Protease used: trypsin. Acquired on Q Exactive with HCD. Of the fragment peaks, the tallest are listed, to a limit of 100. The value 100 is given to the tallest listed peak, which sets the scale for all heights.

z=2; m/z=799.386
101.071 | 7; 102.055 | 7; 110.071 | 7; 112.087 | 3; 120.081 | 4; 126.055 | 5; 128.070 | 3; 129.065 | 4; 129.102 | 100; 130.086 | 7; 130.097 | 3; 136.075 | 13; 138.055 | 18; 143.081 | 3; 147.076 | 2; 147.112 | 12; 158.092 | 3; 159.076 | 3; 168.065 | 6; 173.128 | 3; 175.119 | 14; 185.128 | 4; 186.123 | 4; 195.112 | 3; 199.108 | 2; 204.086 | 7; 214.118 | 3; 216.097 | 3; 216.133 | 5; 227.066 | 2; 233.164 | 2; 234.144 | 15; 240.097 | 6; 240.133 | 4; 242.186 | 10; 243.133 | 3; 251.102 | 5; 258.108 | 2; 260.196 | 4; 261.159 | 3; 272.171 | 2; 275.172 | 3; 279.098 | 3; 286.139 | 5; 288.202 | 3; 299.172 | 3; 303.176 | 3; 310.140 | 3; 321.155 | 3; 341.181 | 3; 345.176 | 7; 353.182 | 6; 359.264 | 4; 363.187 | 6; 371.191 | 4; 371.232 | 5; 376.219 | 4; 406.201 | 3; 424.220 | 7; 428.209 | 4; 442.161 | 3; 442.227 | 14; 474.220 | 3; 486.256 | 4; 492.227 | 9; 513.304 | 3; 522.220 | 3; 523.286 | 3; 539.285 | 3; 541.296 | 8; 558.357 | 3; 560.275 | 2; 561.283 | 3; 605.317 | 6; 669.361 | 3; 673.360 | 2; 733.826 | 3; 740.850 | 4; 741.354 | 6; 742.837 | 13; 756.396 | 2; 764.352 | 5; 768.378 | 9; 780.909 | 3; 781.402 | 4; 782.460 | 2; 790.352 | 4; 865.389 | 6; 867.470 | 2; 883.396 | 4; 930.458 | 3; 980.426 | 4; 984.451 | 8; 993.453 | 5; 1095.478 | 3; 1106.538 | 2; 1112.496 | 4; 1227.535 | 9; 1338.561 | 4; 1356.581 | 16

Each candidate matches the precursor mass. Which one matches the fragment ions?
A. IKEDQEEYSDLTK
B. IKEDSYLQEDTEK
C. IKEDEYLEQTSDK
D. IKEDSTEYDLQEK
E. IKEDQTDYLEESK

Final answer: E, IKEDQTDYLEESK. The matched b and y ions number 10 for A, 10 for B, 8 for C, 8 for D and 16 for E.

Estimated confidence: high, 99%
Assignments: y1 147.112 | y2 234.144 | y3 363.187 | y4 492.227 | y5 605.317 | y6 768.378 | y7 883.396 | y8 984.451 | y10 1227.535 | y11 1356.581 | y12++ 742.837 | b2 242.186 | b3 371.232 | b4 486.256 | b8 993.453 | b9 1106.538 | y1-H2O 129.102 | y1-NH3 130.086 | y2-H2O 216.133 | y3-H2O 345.176 | y4-H2O 474.220 | y7-H2O 865.389 | y9-NH3 1095.478 | y11-H2O 1338.561 | immonium Q 101.071 | immonium E 102.055 | immonium Y 136.075